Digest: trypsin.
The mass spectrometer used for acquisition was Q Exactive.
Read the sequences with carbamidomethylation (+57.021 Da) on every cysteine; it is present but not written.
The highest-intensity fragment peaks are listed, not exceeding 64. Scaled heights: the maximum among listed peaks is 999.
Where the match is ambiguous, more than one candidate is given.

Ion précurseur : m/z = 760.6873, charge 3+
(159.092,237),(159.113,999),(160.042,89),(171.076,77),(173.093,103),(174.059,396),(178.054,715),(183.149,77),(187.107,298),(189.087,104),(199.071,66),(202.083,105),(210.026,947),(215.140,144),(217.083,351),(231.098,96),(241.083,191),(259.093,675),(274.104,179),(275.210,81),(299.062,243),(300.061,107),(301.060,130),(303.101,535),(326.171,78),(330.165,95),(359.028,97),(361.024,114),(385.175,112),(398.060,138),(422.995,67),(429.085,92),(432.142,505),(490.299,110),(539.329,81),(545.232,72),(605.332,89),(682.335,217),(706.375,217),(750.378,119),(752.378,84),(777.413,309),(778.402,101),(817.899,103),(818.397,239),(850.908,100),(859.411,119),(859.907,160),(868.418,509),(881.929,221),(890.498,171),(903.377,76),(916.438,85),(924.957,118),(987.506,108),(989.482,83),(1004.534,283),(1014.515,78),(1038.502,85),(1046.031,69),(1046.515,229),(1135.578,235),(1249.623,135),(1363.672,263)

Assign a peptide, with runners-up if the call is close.
[Acetyl]-MEEITDGVNNMNLATDSQKK (99%)

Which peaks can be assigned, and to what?
- b1, 174.059
- internal TDG, 274.104
- y2, 275.210
- b2, 303.101
- internal ITD, 330.165
- b3, 432.142
- y4, 490.299
- b4, 545.232
- y5, 605.332
- y12++, 682.335
- y6, 706.375
- y7, 777.413
- y15++, 817.899
- y16-H2O++, 859.411
- y16-NH3++, 859.907
- y16++, 868.418
- y8, 890.498
- y17-NH3++, 916.438
- y17++, 924.957
- y9-NH3, 987.506
- y18++, 989.482
- y9, 1004.534
- y10, 1135.578
- y11, 1249.623
- y12, 1363.672

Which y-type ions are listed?
y2, y4, y5, y6, y7, y8, y9, y10, y11, y12, y15, y16, y17 and y18.

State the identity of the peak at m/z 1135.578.
You are looking at y10 at m/z 1135.578, which corresponds to the last 10 residues (MNLATDSQKK), charge 1+.

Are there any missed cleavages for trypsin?
The sequence shows 1: after K19.